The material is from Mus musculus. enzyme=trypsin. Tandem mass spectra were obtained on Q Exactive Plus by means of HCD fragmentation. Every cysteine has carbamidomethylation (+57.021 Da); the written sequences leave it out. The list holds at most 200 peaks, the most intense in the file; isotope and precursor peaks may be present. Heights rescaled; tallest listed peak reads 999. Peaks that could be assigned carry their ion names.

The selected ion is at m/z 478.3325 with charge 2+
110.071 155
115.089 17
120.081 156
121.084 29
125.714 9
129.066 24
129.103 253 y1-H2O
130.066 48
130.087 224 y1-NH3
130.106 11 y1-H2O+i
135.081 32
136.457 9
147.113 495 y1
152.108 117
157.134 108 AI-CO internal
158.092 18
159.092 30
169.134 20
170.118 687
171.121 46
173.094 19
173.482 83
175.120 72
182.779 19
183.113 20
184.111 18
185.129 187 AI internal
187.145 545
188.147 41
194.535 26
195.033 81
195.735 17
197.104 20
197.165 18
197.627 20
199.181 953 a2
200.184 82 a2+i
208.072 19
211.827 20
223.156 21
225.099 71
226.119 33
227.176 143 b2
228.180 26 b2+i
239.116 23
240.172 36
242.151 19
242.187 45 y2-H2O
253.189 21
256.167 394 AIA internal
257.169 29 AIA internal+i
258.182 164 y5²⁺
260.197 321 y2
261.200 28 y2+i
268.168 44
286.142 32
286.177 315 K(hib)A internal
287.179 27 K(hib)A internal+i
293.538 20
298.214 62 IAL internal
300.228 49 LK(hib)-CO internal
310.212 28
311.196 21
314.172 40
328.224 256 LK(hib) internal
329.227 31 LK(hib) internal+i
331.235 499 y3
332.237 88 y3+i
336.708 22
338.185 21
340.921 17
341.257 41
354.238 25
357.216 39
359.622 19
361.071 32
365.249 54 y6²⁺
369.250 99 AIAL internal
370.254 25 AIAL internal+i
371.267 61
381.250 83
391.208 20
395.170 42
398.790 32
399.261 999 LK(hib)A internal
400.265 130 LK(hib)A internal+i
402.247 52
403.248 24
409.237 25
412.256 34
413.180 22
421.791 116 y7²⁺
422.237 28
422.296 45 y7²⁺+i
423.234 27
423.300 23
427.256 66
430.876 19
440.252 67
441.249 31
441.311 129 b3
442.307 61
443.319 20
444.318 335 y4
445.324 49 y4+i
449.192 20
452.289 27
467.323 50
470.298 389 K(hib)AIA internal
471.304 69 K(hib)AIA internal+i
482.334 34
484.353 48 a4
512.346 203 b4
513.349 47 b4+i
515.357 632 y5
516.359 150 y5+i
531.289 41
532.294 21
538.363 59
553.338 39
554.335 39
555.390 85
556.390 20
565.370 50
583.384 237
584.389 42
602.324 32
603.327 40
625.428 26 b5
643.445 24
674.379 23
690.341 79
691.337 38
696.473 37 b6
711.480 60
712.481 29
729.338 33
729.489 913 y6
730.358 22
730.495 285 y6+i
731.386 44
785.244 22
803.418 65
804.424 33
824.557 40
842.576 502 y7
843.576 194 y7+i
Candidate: ILK(hib)AIALK
Chance of being right: 90%
Could also be: nothing close
PTMs: hydroxyisobutyrylation on K3
Elemental formula: C46H86N10O11
Organism: Mus musculus